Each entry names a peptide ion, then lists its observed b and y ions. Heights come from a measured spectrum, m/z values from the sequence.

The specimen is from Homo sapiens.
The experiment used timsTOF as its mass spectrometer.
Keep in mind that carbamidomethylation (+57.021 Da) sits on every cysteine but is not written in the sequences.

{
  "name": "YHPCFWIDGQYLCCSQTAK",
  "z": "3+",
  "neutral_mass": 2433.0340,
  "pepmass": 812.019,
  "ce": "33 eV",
  "mz_array": [301.130,319.198,347.663,427.678,446.184,447.256,484.220,502.726,534.288,560.239,565.752,588.750,629.781,652.779,658.292,694.319,705.281,715.806,734.311,772.348,790.853,854.349,865.387,870.869,891.361,938.921,967.434,1004.445,1058.429,1067.463,1108.953,1119.472,1130.497,1176.493,1304.552,1315.577,1430.604,1467.615,1580.699],
  "intensity_array": [418,946,893,380,677,451,643,716,456,303,596,562,615,451,413,999,255,730,600,298,264,826,716,418,682,144,893,322,557,533,480,259,370,202,163,255,327,331,149],
  "annotation": ["b2","y3","y6(2+)","y7(2+)","b6(2+)","y4","y8(2+)","b7(2+)","y5","b8(2+)","y9(2+)","b9(2+)","y10(2+)","b10(2+)","y11(2+)","y6","b5","y12(2+)","b11(2+)","y13(2+)","b12(2+)","y7","y14(2+)","b13(2+)","b6","y15(2+)","y8","b7","b16(2+)","y17(2+)","b17(2+)","b8","y9","b9","b10","y11","y12","b11","b12"]
}

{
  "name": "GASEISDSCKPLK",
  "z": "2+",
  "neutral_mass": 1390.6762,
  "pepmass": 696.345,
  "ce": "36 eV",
  "mz_array": [216.098,345.140,357.250,485.345,645.375,847.434,907.346,934.466,1035.441,1047.550],
  "intensity_array": [939,999,792,431,749,517,904,680,517,353],
  "annotation": ["b3","b4","y3","y4","y5","y7","b9","y8","b10","y9"]
}

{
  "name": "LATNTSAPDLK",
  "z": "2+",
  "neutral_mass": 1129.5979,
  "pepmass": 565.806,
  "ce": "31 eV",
  "mz_array": [260.197,286.176,400.219,472.277,501.267,543.314,588.299,630.346,659.336,731.393,756.389,845.436,946.484,1017.521],
  "intensity_array": [352,216,176,372,288,446,285,949,196,999,104,600,637,298],
  "annotation": ["y2","b3","b4","y4","b5","y5","b6","y6","b7","y7","b8","y8","y9","y10"]
}

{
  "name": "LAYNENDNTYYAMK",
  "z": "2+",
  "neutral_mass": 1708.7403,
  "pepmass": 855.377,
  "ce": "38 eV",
  "mz_array": [348.192,349.190,462.235,512.254,675.317,705.320,776.365,890.408,1005.435,1119.478],
  "intensity_array": [885,999,590,638,571,571,514,352,552,913],
  "annotation": ["b3","y3","b4","y4","y5","b6","y6","y7","y8","y9"]
}

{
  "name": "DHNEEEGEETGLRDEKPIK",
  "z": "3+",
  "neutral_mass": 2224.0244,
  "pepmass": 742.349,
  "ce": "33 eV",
  "mz_array": [253.093,260.197,367.136,485.345,578.838,625.221,643.359,754.264,865.434,929.955,940.328,986.977,1039.967,1156.668],
  "intensity_array": [400,386,386,558,999,172,255,475,730,717,544,765,558,344],
  "annotation": ["b2","y2","b3","y4","y10(2+)","b5","y11(2+)","b6","y15(2+)","y16(2+)","b8","y17(2+)","b18(2+)","y10"]
}

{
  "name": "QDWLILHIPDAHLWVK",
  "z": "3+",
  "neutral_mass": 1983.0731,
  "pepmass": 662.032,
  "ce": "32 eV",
  "mz_array": [246.181,377.224,430.172,432.261,434.737,453.745,483.264,510.287,539.806,543.256,545.345,608.335,656.340,664.877,682.404,721.419,753.441,769.424,776.917,777.961,871.001,906.483,919.491,928.515,965.520,1078.604,1215.663,1328.747],
  "intensity_array": [633,337,441,540,761,813,569,639,784,529,418,767,511,645,250,529,209,279,157,703,726,389,621,523,999,372,180,633],
  "annotation": ["y2","y6(2+)","b3","y3","y7(2+)","b7(2+)","y8(2+)","b8(2+)","y9(2+)","b4","y4","y10(2+)","b5","y11(2+)","y5","y12(2+)","y6","b6","b13(2+)","y13(2+)","y14(2+)","b7","b15(2+)","y15(2+)","y8","y9","y10","y11"]
}

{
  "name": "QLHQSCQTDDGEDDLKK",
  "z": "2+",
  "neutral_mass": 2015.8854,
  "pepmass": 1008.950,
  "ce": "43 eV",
  "mz_array": [275.208,379.209,388.292,503.319,507.267,594.299,754.330,804.410,983.436,1034.464,1213.490,1638.691],
  "intensity_array": [733,577,999,633,988,466,888,955,522,544,466,833],
  "annotation": ["y2","b3","y3","y4","b4","b5","b6","y7","b8","y9","b10","y14"]
}

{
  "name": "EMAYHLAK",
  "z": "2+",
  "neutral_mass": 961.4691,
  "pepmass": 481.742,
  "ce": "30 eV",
  "mz_array": [331.234,468.293,631.356,632.250,702.393,816.371,833.434],
  "intensity_array": [375,999,698,426,977,514,330],
  "annotation": ["y3","y4","y5","b5","y6","b7","y7"]
}

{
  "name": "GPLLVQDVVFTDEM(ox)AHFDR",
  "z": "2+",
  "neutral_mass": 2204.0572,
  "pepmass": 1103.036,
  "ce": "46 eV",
  "mz_array": [480.318,574.273,608.377,645.310,723.404,822.472,921.388,921.540,1036.415,1068.609,1137.463,1169.656,1284.531,1383.600,1597.695,1631.799],
  "intensity_array": [528,597,907,758,896,953,746,459,712,999,551,505,712,448,930,310],
  "annotation": ["b5","y4","b6","y5","b7","b8","y7","b9","y8","b10","y9","b11","y10","y11","y13","b15"]
}

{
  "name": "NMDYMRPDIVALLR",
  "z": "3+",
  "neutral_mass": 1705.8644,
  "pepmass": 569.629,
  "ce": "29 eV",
  "mz_array": [246.091,361.118,401.287,472.324,526.832,571.393,592.353,673.884,684.477,731.398,796.918,811.323,896.556,1023.402,1136.486],
  "intensity_array": [394,316,150,479,326,211,350,999,122,435,425,425,170,306,248],
  "annotation": ["b2","b3","y3","y4","y9(2+)","y5","y10(2+)","y11(2+)","y6","y12(2+)","y13(2+)","b6","y8","b8","b9"]
}

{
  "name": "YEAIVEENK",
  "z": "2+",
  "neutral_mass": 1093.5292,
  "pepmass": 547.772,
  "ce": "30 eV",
  "mz_array": [261.156,293.113,364.150,477.234,519.241,576.303,618.309,731.393,802.430,931.473,948.431],
  "intensity_array": [274,549,412,999,236,412,412,680,577,203,351],
  "annotation": ["y2","b2","b3","b4","y4","b5","y5","y6","y7","y8","b8"]
}